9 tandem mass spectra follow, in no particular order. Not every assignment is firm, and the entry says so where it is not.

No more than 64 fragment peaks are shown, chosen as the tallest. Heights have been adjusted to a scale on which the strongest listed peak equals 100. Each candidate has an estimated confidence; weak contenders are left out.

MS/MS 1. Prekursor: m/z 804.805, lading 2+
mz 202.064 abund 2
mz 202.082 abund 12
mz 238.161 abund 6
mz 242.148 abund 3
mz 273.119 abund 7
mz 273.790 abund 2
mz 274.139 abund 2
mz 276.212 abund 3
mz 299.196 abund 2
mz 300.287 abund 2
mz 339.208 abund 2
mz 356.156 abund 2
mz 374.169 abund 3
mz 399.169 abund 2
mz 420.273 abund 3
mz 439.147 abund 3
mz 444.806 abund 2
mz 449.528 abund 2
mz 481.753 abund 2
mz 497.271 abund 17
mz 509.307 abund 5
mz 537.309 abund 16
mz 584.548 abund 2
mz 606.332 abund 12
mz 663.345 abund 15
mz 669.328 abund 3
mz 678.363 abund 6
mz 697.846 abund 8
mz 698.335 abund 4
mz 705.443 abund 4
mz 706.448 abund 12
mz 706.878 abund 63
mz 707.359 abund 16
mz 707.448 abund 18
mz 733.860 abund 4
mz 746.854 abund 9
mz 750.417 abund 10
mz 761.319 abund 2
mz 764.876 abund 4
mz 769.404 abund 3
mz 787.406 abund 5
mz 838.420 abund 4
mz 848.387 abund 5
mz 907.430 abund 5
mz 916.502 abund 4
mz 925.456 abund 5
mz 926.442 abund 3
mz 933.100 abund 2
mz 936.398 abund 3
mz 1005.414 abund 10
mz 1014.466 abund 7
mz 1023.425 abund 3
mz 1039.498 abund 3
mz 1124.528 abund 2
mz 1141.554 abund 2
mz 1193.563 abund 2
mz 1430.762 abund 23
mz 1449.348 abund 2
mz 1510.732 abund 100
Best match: SNATNSS(+79.97)YS(+79.97)PTTGR(+6.02) (0.55) / SNATNS(+79.97)SYS(+79.97)PTTGR(+6.02) (0.25) / SNATNS(+79.97)S(+79.97)YSPTTGR(+6.02) (0.05) / other (0.15)
Fragment ions (first sequence):
238.161  y2 +GR(+6.02)
339.208  y3 +T
537.309  y5 +PT
202.082  b2 +SN
273.119  b3 +A
374.169  b4 +T
606.332  y6-H3PO4
936.398  y8-H3PO4
1023.425  y9-H3PO4
356.156  b4-H2O

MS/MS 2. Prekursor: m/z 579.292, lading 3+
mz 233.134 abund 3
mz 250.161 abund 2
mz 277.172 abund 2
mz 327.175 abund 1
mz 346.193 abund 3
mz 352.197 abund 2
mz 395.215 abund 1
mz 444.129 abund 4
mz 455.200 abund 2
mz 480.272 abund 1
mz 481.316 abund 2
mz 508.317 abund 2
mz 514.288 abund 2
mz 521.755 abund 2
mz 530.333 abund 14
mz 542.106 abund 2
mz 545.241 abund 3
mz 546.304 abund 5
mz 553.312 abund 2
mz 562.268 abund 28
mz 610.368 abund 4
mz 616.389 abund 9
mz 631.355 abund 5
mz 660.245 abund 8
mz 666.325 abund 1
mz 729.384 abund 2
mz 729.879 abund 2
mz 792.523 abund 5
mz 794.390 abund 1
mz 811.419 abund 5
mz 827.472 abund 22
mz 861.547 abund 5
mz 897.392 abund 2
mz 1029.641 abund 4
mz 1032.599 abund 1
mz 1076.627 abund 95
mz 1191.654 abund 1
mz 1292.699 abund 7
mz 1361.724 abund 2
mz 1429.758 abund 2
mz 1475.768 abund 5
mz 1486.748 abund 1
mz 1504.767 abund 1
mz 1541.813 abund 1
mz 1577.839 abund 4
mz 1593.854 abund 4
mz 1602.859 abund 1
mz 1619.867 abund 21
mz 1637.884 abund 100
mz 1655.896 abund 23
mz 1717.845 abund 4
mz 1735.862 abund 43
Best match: R(+6.02)NS(+79.97)TDSR(+6.02)PVSVTYR(+6.02) (0.98)
Fragment ions:
631.355  y5
827.472  y7 +PV
1076.627  y9 +SR(+6.02)
1191.654  y10 +D
1292.699  y11 +T
277.172  b2 +R(+6.02)N
660.245  b5 +S(+79.97)TD
455.200  b7^2+ +SR(+6.02)
327.175  y2-NH3
1361.724  y12-H3PO4
1475.768  y13-H3PO4
346.193  b3-H3PO4
562.268  b5-H3PO4
811.419  b7-H3PO4
729.384  b13-H3PO4^2+
1735.862  p
729.879  b13-H3PO4^2+ iso1

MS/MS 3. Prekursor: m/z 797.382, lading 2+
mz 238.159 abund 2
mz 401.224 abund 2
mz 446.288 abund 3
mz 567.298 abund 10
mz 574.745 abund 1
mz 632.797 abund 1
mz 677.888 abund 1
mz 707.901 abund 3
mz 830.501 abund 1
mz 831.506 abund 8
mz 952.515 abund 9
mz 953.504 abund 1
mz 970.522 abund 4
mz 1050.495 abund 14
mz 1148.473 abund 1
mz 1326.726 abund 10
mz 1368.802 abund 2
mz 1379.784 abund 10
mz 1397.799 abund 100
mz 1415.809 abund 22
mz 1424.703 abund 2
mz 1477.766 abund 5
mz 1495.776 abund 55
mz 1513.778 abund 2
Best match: VK(+4.03)VDGPR(+6.02)S(+79.97)PS(+79.97)YGR(+6.02) (0.90)
Fragment ions:
238.159  y2 +GR(+6.02)
401.224  y3 +Y
1148.473  y9
574.745  y9^2+
446.288  b4
567.298  y5-H3PO4
1050.495  y9-H3PO4
632.797  y11-H3PO4^2+
831.506  b8-H3PO4

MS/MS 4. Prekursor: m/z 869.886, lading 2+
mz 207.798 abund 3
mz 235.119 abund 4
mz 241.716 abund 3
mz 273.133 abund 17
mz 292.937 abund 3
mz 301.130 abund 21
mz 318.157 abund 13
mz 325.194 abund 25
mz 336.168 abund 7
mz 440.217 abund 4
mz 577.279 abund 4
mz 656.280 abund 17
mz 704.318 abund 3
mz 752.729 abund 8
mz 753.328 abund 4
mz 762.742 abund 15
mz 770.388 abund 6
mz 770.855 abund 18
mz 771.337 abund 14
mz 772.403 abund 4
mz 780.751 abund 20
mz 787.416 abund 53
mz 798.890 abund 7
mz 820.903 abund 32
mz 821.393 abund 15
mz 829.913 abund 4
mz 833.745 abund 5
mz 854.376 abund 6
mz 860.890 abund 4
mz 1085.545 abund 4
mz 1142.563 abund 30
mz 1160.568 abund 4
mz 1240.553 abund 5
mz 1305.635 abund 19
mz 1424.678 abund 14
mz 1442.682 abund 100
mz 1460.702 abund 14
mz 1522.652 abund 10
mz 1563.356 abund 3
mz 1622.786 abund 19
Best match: TPHYGSQT(+79.97)PLHDGSR(+6.02) (0.90) / TPHYGS(+79.97)QTPLHDGSR(+6.02) (0.05)
Fragment ions (first sequence):
325.194  y3 +GSR(+6.02)
440.217  y4 +D
577.279  y5 +H
787.416  y7 +PL
1240.553  y11
336.168  b3 +TPH
771.337  b7
770.388  y7-NH3
1085.545  y10-H3PO4
1142.563  y11-H3PO4
1305.635  y12-H3PO4
1442.682  y13-H3PO4
1522.652  y13-H2O
318.157  b3-H2O
753.328  b7-H2O
854.376  b8-H3PO4
820.903  p-H3PO4^2+
860.890  p-H2O^2+
235.119  int(PH)
273.133  int(HY-CO)
301.130  int(HY)

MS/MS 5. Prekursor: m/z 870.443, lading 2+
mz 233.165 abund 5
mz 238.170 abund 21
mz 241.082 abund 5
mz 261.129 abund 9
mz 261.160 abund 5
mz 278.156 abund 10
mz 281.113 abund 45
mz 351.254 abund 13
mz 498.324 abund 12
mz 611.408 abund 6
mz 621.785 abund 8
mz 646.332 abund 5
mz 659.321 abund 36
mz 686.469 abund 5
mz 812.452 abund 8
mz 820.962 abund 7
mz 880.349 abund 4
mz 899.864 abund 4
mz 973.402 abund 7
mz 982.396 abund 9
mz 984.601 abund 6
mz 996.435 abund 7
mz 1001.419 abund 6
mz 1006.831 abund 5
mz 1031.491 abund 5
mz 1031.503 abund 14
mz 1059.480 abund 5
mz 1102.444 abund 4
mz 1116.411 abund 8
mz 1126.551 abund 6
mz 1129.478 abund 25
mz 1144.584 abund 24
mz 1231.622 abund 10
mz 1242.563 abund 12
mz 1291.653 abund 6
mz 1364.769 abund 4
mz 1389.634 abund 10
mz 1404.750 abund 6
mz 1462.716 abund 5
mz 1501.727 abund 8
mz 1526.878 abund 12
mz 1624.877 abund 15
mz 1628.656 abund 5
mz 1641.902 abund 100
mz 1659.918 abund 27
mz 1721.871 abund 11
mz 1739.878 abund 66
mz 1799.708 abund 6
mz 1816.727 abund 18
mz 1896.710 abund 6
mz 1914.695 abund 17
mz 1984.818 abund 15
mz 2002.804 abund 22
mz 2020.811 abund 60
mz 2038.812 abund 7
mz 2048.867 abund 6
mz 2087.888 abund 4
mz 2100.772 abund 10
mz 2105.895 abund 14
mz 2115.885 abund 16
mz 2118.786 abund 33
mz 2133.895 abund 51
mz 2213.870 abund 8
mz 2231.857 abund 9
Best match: DR(+6.02)PASGS(+79.97)PFQLFLSK(+4.03) (0.85) / DR(+6.02)PAS(+79.97)GSPFQLFLSK(+4.03) (0.10)
Fragment ions (first sequence):
238.170  y2 +SK(+4.03)
351.254  y3 +L
498.324  y4 +F
611.408  y5 +L
278.156  b2 +DR(+6.02)
1001.419  b9
1129.478  b10 +Q
1242.563  b11 +L
621.785  b11^2+
1389.634  b12 +F
1526.878  y14-H3PO4
261.129  b2-NH3
659.321  b7-H3PO4
1031.503  b10-H3PO4
1144.584  b11-H3PO4
1291.653  b12-H3PO4
646.332  b12-H3PO4^2+
1404.750  b13-H3PO4
1739.878  p

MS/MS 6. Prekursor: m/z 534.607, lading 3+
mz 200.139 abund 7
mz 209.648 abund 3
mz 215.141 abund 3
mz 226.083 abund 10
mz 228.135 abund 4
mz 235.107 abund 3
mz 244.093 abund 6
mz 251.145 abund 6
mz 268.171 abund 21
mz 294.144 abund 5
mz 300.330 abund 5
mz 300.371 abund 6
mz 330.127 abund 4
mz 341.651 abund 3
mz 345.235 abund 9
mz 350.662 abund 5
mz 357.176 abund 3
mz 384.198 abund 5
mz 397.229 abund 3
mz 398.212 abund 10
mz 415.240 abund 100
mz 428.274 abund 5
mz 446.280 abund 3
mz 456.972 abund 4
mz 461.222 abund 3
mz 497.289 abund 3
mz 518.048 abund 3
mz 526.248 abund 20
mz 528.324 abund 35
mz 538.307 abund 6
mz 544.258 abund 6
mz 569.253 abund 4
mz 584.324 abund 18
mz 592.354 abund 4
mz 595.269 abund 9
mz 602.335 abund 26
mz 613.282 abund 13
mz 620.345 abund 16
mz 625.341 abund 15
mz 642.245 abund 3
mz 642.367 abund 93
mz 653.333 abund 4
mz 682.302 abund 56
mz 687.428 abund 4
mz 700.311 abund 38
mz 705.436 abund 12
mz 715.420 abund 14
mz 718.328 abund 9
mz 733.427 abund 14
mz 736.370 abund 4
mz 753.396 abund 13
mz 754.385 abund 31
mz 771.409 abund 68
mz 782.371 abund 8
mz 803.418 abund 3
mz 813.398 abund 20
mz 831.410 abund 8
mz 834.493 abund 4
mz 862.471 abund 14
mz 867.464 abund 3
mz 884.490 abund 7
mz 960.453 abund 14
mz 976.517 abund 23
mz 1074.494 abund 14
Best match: R(+6.02)S(+79.97)LTSSLENIFSR(+6.02) (0.98)
Fragment ions:
268.171  y2 +SR(+6.02)
415.240  y3 +F
528.324  y4 +I
642.367  y5 +N
771.409  y6 +E
884.490  y7 +L
330.127  b2 +R(+6.02)S(+79.97)
544.258  b4 +LT
718.328  b6 +SS
831.410  b7 +L
960.453  b8 +E
1074.494  b9 +N
251.145  y2-NH3
397.229  y3-H2O
398.212  y3-NH3
625.341  y5-NH3
753.396  y6-H2O
754.385  y6-NH3
867.464  y7-NH3
345.235  b3-H3PO4
446.280  b4-H3PO4
526.248  b4-H2O
613.282  b5-H2O
620.345  b6-H3PO4
700.311  b6-H2O
350.662  b6-H2O^2+
733.427  b7-H3PO4
813.398  b7-H2O
862.471  b8-H3PO4
976.517  b9-H3PO4
803.418  a7
200.139  int(NI-CO)
215.141  int(LT)
226.083  int(EN-H2O)
228.135  int(NI)
235.107  int(FS)
244.093  int(EN)
357.176  int(LEN)

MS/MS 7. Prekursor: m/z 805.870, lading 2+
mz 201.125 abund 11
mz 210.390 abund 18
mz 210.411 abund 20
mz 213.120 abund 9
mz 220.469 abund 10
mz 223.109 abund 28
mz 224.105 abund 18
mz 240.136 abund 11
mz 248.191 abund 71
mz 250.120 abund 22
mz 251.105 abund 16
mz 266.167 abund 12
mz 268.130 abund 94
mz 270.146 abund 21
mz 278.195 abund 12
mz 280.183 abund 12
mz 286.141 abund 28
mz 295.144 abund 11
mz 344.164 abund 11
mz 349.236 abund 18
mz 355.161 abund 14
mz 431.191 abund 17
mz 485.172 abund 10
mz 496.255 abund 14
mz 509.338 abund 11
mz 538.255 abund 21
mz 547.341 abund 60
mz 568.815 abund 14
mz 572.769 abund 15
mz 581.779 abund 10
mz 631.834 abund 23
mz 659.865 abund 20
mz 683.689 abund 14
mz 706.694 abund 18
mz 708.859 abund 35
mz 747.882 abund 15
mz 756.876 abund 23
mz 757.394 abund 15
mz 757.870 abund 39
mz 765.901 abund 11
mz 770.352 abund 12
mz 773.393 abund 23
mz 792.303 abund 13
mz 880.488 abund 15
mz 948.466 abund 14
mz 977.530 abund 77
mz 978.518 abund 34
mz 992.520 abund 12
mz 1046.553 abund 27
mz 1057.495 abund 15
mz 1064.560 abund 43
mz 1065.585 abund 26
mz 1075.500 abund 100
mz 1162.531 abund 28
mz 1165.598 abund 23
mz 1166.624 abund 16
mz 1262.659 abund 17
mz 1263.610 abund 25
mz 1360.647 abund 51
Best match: YSPTSPTYS(+79.97)PTTPK(+4.03) (0.90) / YSPTSPT(+79.97)YSPTTPK(+4.03) (0.05)
Fragment ions (first sequence):
248.191  y2 +PK(+4.03)
349.236  y3 +T
547.341  y5 +PT
1075.500  y9
538.255  y9^2+
1162.531  y10 +S
581.779  y10^2+
1360.647  y12 +PT
251.105  b2 +YS
880.488  y8-H3PO4
977.530  y9-H3PO4
1057.495  y9-H2O
1064.560  y10-H3PO4
572.769  y10-H2O^2+
1165.598  y11-H3PO4
1262.659  y12-H3PO4
631.834  y12-H3PO4^2+
431.191  b4-H2O
223.109  a2
756.876  p-H3PO4^2+
268.130  int(SPT-H2O)
286.141  int(SPT)

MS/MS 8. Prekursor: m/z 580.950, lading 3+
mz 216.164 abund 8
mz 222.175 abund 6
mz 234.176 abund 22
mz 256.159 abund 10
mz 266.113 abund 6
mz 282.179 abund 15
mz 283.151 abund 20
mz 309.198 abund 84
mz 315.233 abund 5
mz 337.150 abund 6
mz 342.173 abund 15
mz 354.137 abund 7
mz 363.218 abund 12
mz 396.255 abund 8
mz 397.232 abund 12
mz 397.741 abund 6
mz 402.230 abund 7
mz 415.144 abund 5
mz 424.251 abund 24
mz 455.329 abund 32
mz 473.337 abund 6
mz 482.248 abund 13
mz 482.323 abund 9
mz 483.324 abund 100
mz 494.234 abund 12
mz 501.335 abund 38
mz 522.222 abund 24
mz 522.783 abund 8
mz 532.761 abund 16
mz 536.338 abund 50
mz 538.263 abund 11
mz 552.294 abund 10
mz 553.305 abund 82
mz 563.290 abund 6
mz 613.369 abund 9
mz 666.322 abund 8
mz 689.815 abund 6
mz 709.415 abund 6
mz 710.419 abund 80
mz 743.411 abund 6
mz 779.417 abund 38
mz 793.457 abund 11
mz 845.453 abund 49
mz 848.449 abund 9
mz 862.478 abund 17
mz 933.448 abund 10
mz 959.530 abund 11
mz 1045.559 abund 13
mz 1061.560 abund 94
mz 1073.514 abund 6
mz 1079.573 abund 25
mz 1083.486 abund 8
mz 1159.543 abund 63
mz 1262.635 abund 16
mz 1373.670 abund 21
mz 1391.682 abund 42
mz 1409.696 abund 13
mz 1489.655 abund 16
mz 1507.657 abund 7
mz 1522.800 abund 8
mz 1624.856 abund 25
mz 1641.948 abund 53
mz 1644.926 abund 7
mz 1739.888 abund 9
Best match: TK(+4.03)ETDSPST(+79.97)PGK(+4.03)DQR(+6.02) (0.98)
Fragment ions:
309.198  y2 +QR(+6.02)
613.369  y5 +GK(+4.03)D
710.419  y6 +P
538.263  y9^2+ +PST(+79.97)
689.815  y12^2+ +TDS
1507.657  y13 +E
234.176  b2 +TK(+4.03)
363.218  b3 +E
666.322  b6 +TDS
793.457  y7-H3PO4
397.232  y7-H3PO4^2+
1409.696  y13-H3PO4
1489.655  y13-H2O
216.164  b2-H2O
933.448  b9-H3PO4
402.230  int(PGK(+4.03)D)

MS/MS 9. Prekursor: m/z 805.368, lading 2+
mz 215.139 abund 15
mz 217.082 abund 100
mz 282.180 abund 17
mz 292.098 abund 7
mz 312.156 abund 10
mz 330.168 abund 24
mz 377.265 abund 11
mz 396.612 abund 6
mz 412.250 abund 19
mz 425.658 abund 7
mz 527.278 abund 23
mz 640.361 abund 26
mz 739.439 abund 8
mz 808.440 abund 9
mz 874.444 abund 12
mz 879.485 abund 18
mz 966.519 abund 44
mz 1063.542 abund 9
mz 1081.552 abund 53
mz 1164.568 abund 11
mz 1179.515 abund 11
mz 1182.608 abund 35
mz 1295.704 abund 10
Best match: SELTDSAS(+79.97)VLDNFK(+4.03) (0.90) / SELTDS(+79.97)ASVLDNFK(+4.03) (0.05)
Fragment ions (first sequence):
412.250  y3 +NFK(+4.03)
527.278  y4 +D
640.361  y5 +L
217.082  b2 +SE
330.168  b3 +L
879.485  y8-H3PO4
966.519  y9-H3PO4
1081.552  y10-H3PO4
312.156  b3-H2O
215.139  int(LT)

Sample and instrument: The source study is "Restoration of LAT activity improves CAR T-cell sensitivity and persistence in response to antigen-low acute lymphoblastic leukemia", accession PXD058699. The sample was prepared from Homo sapiens. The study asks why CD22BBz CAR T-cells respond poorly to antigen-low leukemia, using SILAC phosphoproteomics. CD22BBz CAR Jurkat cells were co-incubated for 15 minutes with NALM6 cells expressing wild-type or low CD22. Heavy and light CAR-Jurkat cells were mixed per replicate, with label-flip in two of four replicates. The protease here was trypsin. The data come from Q Exactive HF-X. Where isotope peaks gave a fragment's charge, it was converted to its singly charged m/z.